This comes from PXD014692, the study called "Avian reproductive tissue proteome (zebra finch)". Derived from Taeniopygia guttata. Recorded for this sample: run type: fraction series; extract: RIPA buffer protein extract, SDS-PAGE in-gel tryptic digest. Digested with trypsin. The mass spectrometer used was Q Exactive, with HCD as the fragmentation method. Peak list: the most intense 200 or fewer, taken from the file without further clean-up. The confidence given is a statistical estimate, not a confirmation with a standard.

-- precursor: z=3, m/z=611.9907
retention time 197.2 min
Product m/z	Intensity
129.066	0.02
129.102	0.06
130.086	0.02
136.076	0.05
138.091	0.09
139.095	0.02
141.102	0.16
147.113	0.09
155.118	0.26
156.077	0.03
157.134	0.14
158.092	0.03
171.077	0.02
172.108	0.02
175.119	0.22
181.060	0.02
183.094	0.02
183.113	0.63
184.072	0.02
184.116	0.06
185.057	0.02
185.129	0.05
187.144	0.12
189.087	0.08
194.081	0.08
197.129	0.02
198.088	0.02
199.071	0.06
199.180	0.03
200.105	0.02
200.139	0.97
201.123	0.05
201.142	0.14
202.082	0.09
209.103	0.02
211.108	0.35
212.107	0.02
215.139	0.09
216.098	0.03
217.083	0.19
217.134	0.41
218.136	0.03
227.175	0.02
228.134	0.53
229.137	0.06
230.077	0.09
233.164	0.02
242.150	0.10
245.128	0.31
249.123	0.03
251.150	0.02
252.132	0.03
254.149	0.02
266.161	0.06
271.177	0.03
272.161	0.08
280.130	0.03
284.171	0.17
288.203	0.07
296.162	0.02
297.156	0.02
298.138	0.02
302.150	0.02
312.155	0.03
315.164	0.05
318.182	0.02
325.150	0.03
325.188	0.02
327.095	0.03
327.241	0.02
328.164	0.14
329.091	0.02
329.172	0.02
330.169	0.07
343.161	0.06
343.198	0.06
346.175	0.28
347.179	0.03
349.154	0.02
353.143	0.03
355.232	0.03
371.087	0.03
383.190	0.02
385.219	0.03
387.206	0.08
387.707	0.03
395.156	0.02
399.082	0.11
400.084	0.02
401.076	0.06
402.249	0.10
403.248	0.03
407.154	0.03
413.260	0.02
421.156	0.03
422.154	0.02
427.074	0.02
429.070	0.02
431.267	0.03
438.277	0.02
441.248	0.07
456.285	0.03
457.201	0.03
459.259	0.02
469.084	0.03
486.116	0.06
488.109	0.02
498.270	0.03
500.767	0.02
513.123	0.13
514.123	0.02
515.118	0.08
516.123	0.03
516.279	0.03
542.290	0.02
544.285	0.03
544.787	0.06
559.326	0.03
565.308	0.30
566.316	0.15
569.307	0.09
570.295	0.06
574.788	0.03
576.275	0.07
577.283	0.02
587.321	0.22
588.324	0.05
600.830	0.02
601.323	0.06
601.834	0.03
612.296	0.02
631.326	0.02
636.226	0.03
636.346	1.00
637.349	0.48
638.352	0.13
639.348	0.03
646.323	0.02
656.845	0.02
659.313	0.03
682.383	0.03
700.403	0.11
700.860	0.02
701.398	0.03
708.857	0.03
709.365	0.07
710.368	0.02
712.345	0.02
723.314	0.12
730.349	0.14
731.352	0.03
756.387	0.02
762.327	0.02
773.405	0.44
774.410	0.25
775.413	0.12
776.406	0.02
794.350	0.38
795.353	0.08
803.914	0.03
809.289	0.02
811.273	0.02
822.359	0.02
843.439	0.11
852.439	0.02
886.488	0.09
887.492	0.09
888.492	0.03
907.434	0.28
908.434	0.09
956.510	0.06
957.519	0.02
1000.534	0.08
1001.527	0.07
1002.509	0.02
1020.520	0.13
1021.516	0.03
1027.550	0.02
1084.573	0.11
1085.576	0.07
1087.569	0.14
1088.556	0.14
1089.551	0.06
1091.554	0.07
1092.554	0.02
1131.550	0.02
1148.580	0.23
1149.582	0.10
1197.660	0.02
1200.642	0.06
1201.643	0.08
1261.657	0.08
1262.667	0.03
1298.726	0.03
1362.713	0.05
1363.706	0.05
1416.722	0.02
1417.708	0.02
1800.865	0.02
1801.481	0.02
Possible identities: {"LNPFTLGAIIAM(ox)YEHK": "99%"}
PTMs: oxidation on M12
Chemical formula: C85H132N20O23S
Precursor mass error: +0.4 ppm
Share of listed intensity explained: 37%
Species: Taeniopygia guttata
Measured neutral mass: 1832.950 Da
Stretches of unproven order: L1-N2, Y13-E14
Fragment matches: 147.113 (y1), 284.171 (y2), 576.275 (y4), 723.314 (y5), 794.350 (y6), 907.434 (y7), 1020.520 (y8), 1091.554 (y9), 1148.580 (y10), 574.788 (y10²⁺), 1261.657 (y11), 631.326 (y11²⁺), 1362.713 (y12), 803.914 (y14²⁺), 228.134 (b2), 325.188 (b3), 129.102 (y1-H2O), 130.086 (y1-NH3), 266.161 (y2-H2O), 280.130 (y4-NH3²⁺), 659.313 (y5-CH4SO), 730.349 (y6-CH4SO), 843.439 (y7-CH4SO), 1002.509 (y8-H2O), 1027.550 (y9-CH4SO), 1084.573 (y10-CH4SO), 1131.550 (y10-NH3), 1197.660 (y11-CH4SO), 211.108 (b2-NH3), 200.139 (a2), 242.150 (int(LGA)), 254.149 (int(TLG-H2O)), 272.161 (int(TLG)), 328.164 (int(PFT-H2O)), 343.198 (int(TLGA)), 346.175 (int(PFT)), 355.232 (int(LGAI)), 459.259 (int(PFTL)), 516.279 (int(PFTLG)), 587.321 (int(PFTLGA)), 136.076 (imm Y), 201.142 (a2 13C), 229.137 (b2 13C), 347.179 (int(PFT) 13C), 577.283 (y4 13C), 588.324 (int(PFTLGA) 13C), 731.352 (y6-CH4SO 13C), 795.353 (y6 13C), 908.434 (y7 13C), 1021.516 (y8 13C), 1085.576 (y10-CH4SO 13C), 1092.554 (y9 13C), 1149.582 (y10 13C), 1262.667 (y11 13C), 1363.706 (y12 13C)